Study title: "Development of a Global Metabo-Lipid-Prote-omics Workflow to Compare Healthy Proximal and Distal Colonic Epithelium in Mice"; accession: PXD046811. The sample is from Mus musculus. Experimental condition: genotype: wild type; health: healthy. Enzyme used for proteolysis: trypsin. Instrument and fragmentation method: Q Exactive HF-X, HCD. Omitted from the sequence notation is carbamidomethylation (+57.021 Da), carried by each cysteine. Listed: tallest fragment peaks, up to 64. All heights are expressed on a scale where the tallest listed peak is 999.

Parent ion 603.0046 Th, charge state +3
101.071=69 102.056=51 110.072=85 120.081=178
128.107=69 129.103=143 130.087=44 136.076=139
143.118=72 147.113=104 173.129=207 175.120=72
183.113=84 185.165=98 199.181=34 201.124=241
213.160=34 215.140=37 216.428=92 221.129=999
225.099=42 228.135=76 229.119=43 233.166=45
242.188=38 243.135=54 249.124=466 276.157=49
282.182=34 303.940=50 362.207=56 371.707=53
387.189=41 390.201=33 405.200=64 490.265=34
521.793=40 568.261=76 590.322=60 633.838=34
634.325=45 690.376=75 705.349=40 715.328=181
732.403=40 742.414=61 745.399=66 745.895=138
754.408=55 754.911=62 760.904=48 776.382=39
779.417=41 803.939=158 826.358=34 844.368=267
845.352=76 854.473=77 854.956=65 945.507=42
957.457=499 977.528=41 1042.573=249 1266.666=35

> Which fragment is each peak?
175.12: y1
945.51: y8
1042.57: y9
521.79: y9++
590.32: y10++
1266.67: y11
633.84: y11++
690.38: y12++
754.41: y13++
803.94: y14++
854.47: y15++
201.12: b2
745.40: y13-H2O++
745.90: y13-NH3++
183.11: b2-H2O
282.18: b3-H2O
173.13: a2
101.07: immonium Q
110.07: immonium H
754.91: y13++ iso1

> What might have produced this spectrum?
{"VTVQLSHPADMQLVLR": "99%"}
Further peaks fit a co-eluting peptide: TFLEFYEEK [z=2] - y1 147.11, b2 249.12, y2 276.16, b3 362.21, y3 405.20, y4 568.26, y5 715.33, y6 844.37, y7 957.46